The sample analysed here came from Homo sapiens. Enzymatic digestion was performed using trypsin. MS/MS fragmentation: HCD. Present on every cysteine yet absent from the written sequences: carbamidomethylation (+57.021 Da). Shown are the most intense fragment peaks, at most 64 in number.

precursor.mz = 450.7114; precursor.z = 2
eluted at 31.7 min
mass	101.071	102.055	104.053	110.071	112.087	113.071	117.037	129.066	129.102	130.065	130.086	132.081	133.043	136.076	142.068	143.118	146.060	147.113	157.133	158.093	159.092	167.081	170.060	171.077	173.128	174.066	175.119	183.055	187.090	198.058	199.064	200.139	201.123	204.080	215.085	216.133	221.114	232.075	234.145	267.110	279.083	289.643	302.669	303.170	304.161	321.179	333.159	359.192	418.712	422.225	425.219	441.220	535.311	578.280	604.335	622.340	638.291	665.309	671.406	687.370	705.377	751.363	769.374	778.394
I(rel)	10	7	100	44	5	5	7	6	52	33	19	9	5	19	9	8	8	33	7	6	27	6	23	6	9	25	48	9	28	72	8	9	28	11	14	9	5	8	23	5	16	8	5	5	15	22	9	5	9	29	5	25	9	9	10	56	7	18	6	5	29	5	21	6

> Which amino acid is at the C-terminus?
That is lysine (K).

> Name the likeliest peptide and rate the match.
{"MM(ox)SLTSSK": "95%"}

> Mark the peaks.
147.113 [y1], 234.145 [y2], 321.179 [y3], 422.225 [y4], 535.311 [y5], 622.340 [y6], 769.374 [y7], 279.083 [b2], 129.102 [y1-H2O], 130.086 [y1-NH3], 216.133 [y2-H2O], 303.170 [y3-H2O], 604.335 [y6-H2O], 302.669 [y6-H2O²⁺], 705.377 [y7-CH4SO], 751.363 [y7-H2O], 215.085 [b2-CH4SO], 418.712 [parent-CH4SO²⁺], 104.053 [Imm-M]

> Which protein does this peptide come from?
Serine protease HTRA1 (HTRA1, Q92743), residues 387 to 394.

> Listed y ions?
y1, y2, y3, y4, y5, y6 and y7.